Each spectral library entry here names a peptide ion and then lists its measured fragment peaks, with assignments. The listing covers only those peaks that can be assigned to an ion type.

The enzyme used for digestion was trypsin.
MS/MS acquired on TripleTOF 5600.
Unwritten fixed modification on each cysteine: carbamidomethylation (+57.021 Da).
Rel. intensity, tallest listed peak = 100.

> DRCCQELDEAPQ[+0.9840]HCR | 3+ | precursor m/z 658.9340
110.073: 10 imm(H)
175.116: 5 y1
245.076: 6 internal DE
255.108: 5 b2-NH3
335.149: 9 y2
455.175: 8 y3-NH3
472.205: 23 y3
592.199: 7 b4
601.248: 11 y4
698.302: 100 y5
720.245: 12 b5
769.335: 6 y6
770.340: 6 y6 13C
821.302: 13 a6
849.300: 16 b6
898.384: 6 y7
962.393: 6 b7
1013.409: 12 y8
1077.412: 21 b8
ID confidence: 99%